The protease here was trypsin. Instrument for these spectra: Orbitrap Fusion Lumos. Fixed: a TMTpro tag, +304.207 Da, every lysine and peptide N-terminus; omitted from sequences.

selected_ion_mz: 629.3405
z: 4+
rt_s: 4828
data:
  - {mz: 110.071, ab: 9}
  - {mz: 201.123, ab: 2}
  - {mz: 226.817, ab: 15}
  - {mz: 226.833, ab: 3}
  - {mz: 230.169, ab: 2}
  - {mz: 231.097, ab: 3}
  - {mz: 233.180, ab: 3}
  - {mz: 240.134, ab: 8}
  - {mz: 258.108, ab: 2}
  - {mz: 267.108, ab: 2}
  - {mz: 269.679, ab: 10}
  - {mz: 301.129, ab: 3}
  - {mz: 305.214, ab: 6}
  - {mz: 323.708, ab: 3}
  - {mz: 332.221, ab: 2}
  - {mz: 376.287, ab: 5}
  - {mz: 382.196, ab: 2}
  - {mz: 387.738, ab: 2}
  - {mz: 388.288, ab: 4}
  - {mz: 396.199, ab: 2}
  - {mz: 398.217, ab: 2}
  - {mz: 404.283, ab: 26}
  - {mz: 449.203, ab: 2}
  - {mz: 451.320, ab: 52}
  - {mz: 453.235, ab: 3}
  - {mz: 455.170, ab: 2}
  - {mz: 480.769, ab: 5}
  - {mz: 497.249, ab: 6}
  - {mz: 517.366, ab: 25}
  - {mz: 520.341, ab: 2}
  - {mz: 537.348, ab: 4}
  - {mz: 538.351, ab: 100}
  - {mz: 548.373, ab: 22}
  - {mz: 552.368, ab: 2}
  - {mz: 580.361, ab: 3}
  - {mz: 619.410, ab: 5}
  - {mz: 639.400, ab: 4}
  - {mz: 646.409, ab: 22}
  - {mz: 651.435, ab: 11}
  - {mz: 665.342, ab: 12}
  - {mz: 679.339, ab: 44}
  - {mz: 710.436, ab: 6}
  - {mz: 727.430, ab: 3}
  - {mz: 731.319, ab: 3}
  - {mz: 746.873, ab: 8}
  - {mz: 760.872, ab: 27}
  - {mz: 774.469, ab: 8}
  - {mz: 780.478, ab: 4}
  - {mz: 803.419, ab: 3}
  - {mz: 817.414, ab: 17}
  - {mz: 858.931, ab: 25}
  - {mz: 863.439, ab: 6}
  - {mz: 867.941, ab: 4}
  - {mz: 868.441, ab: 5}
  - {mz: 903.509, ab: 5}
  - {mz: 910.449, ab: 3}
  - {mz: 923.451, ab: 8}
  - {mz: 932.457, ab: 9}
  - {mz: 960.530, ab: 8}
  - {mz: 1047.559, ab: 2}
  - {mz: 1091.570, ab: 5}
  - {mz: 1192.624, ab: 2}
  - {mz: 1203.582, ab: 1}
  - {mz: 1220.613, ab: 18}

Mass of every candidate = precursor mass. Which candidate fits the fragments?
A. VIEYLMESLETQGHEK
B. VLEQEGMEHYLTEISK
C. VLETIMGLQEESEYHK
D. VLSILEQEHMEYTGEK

Answer: B (VLEQEGMEHYLTEISK). Matched b and y fragment ions: 5 for A, 18 for B, 4 for C and 4 for D.

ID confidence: 99%
Assigned peaks: y1 = 451.320, y2 = 538.351, y2^2 = 269.679, y3 = 651.435, y4 = 780.478, b1 = 404.283, b2 = 517.366, b3 = 646.409, b4 = 774.469, b5 = 903.509, b6 = 960.530, b7 = 1091.570, b8 = 1220.613, b9^2 = 679.339, b10^2 = 760.872, b11^2 = 817.414, b12^2 = 867.941, b13^2 = 932.457, y2-H2O = 520.341, b8-NH3 = 1203.582, b12-H2O^2 = 858.931, b13-H2O^2 = 923.451, a1 = 376.287, a8 = 1192.624, IS internal = 201.123, TE internal = 231.097, EQ internal = 258.108, EH internal = 267.108, HY internal = 301.129, GMEH internal = 455.170, H immonium = 110.071, intact tag = 305.214, b12^2 iso1 = 868.441